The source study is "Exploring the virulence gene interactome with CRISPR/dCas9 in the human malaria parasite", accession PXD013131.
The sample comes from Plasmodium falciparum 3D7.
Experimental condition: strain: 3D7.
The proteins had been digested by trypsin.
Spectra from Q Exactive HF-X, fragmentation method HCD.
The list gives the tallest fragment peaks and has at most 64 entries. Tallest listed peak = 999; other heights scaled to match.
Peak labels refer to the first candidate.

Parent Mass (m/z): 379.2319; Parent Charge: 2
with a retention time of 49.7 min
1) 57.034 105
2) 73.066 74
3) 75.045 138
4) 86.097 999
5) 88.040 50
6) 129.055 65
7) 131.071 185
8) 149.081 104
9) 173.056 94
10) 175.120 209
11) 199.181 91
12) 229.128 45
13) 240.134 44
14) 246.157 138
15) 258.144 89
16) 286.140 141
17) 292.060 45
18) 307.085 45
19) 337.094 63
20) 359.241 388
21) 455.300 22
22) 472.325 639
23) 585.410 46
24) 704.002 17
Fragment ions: 175.120 y1, 246.157 y2, 359.241 y3, 472.325 y4, 585.410 y5, 173.056 b2, 286.140 b3, 229.128 y2-NH3, 455.300 y4-NH3, 88.040 a1, 258.144 a3, 86.097 imm. L/I
ID: DGLLLAR
Conf.: 99%
Modifications: none
Molecular formula: C33H60N10O10
Theoretical neutral mass: 756.4494 Da
Explained intensity: 75%
Protein's organism: Plasmodium falciparum